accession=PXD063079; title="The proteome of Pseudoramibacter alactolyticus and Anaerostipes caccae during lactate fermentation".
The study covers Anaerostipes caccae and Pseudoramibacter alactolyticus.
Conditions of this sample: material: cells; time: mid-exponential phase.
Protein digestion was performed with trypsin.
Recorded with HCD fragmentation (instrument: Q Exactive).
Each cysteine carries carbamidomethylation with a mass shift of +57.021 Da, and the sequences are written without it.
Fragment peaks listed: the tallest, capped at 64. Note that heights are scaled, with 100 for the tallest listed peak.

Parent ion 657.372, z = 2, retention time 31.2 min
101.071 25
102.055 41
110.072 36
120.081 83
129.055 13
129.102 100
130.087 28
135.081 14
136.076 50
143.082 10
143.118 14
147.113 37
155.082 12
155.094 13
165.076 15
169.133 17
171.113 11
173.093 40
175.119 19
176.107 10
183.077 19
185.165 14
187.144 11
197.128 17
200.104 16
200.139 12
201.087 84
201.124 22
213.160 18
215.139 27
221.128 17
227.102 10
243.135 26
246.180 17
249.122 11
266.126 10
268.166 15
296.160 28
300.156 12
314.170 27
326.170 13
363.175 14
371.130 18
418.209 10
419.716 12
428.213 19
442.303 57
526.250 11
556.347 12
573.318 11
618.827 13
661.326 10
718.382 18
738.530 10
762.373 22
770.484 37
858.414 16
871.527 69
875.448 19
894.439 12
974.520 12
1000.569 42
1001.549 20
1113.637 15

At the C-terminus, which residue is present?
That is lysine (K).

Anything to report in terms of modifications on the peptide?
Nope.

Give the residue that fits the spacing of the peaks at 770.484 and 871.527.
Measured gap 101.043 versus residue mass 101.048: a match to threonine (T).

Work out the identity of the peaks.
y1-H2O 129.102 | b2 201.087 | y8 871.527 | y4 442.303 | y9 1000.569 | a1 102.055 | a2 173.093 | y7 770.484 | y1 147.113 | y1-NH3 130.087 | b3-H2O 296.160 | b3 314.170 | b2-H2O 183.077 | y2 246.180 | y5 556.347 | b5-H2O 526.250

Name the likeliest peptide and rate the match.
EALETITNPVVK, 99%